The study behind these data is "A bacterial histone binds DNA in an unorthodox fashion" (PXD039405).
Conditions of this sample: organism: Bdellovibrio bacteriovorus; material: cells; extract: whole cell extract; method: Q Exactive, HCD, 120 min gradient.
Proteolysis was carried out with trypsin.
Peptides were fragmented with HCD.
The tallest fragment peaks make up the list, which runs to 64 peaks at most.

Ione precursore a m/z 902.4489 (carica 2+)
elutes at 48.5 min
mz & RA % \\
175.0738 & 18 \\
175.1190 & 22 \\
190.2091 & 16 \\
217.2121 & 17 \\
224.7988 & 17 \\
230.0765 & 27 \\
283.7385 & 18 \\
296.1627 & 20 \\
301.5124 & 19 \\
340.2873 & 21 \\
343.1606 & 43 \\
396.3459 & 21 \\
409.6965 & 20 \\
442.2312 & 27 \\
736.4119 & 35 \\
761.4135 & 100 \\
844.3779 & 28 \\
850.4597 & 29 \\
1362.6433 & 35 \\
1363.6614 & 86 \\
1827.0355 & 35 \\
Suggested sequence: NDLVVTGEHGHYAVHR (high)
Modified residues: none | Formula: C78H118N26O24 | Calculated monoisotopic mass: 1802.8812 Da | Precursor mass error: +1.1 ppm | Cleavages seen: 4 of 15 | Protein's organism: Bdellovibrio bacteriovorus | Residues the ladder does not order: N1-D2, V5-H15
Peak labels:
- 175.12: y1
- 230.08: b2
- 343.16: b3
- 442.23: b4